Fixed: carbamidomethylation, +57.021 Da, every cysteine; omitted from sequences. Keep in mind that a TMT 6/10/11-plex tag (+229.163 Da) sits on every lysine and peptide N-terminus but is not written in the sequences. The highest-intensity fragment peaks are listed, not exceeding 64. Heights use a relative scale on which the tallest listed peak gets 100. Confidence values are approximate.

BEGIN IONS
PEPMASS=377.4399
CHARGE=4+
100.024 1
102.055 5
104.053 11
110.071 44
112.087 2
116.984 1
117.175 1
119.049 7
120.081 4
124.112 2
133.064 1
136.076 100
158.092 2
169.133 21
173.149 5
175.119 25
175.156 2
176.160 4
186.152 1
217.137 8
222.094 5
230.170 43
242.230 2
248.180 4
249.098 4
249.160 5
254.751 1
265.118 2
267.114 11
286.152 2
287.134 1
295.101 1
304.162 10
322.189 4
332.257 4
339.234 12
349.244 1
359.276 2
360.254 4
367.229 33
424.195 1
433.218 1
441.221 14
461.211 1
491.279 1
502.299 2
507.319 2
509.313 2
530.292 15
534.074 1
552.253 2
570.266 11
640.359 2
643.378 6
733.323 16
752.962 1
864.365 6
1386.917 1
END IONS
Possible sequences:
- HYLMYEHER	99%
Modifications: only the fixed ones
Molecular formula: C65[13C]4H100N17[15N]O18S
Calculated monoisotopic mass: 1505.7288 Da
Explained intensity: 76%
Backbone bonds with an ion: 8 of 8
Taxon: Homo sapiens
Order taken from the database: none
Matched peaks: 136.076 -> immonium Y | 110.071 -> immonium H | 230.170 -> whole tag | 367.229 -> b1 | 175.119 -> y1 | 733.323 -> y5 | 530.292 -> b2 | 441.221 -> y3 | 339.234 -> a1 | 104.053 -> immonium M | 570.266 -> y4 | 304.162 -> y2 | 643.378 -> b3 | 864.365 -> y6 | 102.055 -> immonium E | 322.189 -> b3^2 | 158.092 -> y1-NH3 | 552.253 -> y4-H2O | 502.299 -> a2 | 286.152 -> y2-H2O | 112.087 -> immonium R-NH3 | 424.195 -> y3-NH3 | 287.134 -> y2-NH3

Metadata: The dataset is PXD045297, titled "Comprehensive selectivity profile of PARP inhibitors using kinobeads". Species sampled: Homo sapiens. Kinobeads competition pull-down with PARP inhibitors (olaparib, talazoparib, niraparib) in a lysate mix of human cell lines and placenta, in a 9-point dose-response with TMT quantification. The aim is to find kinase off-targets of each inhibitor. Sample details: material: lysate mix of HEK293, K-562, HepG2 cells and placenta; method: kinobeads pull-down, TMT labelled. Digestion: trypsin.